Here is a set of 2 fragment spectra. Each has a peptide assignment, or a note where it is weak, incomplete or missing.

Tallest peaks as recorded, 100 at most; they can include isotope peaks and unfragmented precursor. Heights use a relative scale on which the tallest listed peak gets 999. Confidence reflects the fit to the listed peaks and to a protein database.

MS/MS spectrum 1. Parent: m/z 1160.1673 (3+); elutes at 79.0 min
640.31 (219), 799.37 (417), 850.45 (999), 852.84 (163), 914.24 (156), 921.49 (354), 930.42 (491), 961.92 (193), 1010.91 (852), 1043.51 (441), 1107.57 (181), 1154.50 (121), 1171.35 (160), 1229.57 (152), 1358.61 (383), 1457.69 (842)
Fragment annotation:
ion	m/z
y5	640.31
b4	799.37
y7	850.45
internal-PS(ph)DQY(ph)Y	914.24
y8	921.49
b5	930.42
y15-H3PO4++	961.92
y15++	1010.91
b6	1043.51
y9	1107.57
b8	1229.57
b9	1358.61
b10	1457.69
Best match: (tmtpro)-SYEDMIGEEVPS(ph)DQY(ph)YWAPLAQHER isolated at M+1 (tentative, 40%) / (tmtpro)-SYEDMIGEEVPSDQY(ph)Y(ph)WAPLAQHER isolated at M+1 (speculative, 30%) / (tmtpro)-SYEDMIGEEVPS(ph)DQYY(ph)WAPLAQHER isolated at M+1 (speculative, 20%)

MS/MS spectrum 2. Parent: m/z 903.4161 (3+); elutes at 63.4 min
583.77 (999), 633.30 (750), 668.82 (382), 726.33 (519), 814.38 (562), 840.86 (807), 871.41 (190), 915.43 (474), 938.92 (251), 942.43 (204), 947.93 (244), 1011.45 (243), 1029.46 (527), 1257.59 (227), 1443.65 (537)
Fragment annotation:
ion	m/z
b8++	583.77
b9++	633.30
b10++	668.82
b11++	726.33
y6	814.38
b13++	840.86
y7	915.43
b15-H2O++	938.92
b6	942.43
b15++	947.93
b7-H2O	1011.45
b7	1029.46
y10	1257.59
y12	1443.65
Best match: (tmtpro)-C(cam)DFGSASHVADNDITPY(ph)LVSR (good, 90%)

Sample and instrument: Species: Homo sapiens. Protein cleavage by trypsin. Instrument used: Q Exactive.